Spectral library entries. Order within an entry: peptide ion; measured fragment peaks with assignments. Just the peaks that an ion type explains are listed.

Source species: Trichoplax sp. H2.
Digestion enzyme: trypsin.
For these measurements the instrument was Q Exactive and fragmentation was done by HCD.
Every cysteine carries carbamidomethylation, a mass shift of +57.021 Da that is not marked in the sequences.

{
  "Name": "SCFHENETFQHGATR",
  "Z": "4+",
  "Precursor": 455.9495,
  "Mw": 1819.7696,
  "ms2": [[129.066, 3, "int(GA)"], [133.043, 4, "imm. C(cam)"], [158.092, 5, "y1-NH3"], [165.102, 10, "y3-H2O 2+"], [175.119, 28, "y1"], [181.097, 14, "y5 3+"], [216.097, 3, "int(EN-CO)"], [220.075, 12, "a2"], [221.128, 12, "int(TF-CO)"], [226.083, 6, "int(EN-H2O)"], [231.113, 3, "int(TF-H2O)"], [239.114, 3, "int(HE-CO)"], [244.092, 5, "int(EN)"], [248.070, 16, "b2"], [249.097, 5, "int(HE-H2O)"], [249.122, 4, "int(TF)"], [257.139, 15, "int(FH-CO)"], [267.108, 10, "int(HE)"], [271.146, 47, "y5 2+"], [276.135, 4, "int(FQ)"], [276.164, 8, "y2"], [285.134, 44, "int(FH)"], [326.169, 13, "y6-H2O 2+"], [326.660, 21, "y6-NH3 2+"], [347.203, 14, "y3"], [404.224, 100, "y4"], [408.710, 10, "y7 2+"], [414.175, 11, "int(FHE)"], [445.164, 10, "int(CFH)"], [459.232, 15, "y8 2+"], [476.218, 39, "y12 3+"], [504.202, 3, "a4"], [523.752, 3, "y9 2+"], [525.243, 16, "y13 3+"], [532.200, 3, "b4"], [541.283, 68, "y5"], [580.774, 6, "y10 2+"], [636.292, 11, "y11-H2O 2+"], [645.295, 10, "y11 2+"], [652.318, 9, "y6-NH3"], [669.343, 22, "y6"], [713.825, 4, "y12 2+"], [816.410, 10, "y7"]]
}
Posterior probability: 0.99

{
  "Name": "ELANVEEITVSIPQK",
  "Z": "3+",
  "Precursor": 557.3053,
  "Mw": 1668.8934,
  "ms2": [[84.045, 12, "imm. E-H2O"], [84.081, 3, "imm. K-NH3"], [86.097, 100, "imm. L/I"], [87.056, 2, "imm. N"], [101.071, 3, "imm. Q"], [102.055, 10, "a1"], [129.102, 7, "y1-H2O"], [130.086, 2, "y1-NH3"], [147.113, 6, "y1"], [215.139, 13, "a2"], [225.124, 1, "b2-H2O"], [243.133, 3, "b2"], [258.144, 2, "y2-NH3"], [354.213, 2, "y3-H2O"], [372.224, 32, "y3"], [410.200, 1, "b4-H2O"], [509.268, 6, "b5-H2O"], [572.340, 9, "y5"], [772.456, 3, "y7"], [785.360, 1, "b7"]]
}
Posterior probability: 0.99

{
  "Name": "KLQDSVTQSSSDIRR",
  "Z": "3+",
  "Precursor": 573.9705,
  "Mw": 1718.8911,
  "ms2": [[158.091, 5, "y1-NH3"], [175.119, 69, "y1"], [212.103, 6, "int(TQ-H2O)"], [222.656, 47, "y3 2+"], [224.177, 5, "b2-H2O"], [225.160, 7, "b2-NH3"], [230.114, 5, "int(TQ)"], [242.149, 5, "int(LQ)"], [242.186, 19, "b2"], [244.093, 5, "int(QD)"], [444.305, 26, "y3"], [468.244, 6, "b4-NH3"], [565.799, 8, "y10-H2O 2+"], [567.960, 7, "parent-H2O 3+"], [568.298, 29, "parent-NH3 3+"], [609.805, 7, "y11-NH3 2+"], [618.322, 73, "y11 2+"], [667.314, 7, "y12-NH3 2+"], [675.830, 49, "y12 2+"], [730.854, 16, "y13-H2O 2+"], [731.357, 51, "y13-NH3 2+"], [739.862, 100, "y13 2+"], [787.397, 6, "y14-H2O 2+"], [796.405, 84, "y14 2+"], [1032.507, 5, "y9-NH3"], [1049.546, 5, "y9"]]
}
Posterior probability: 0.99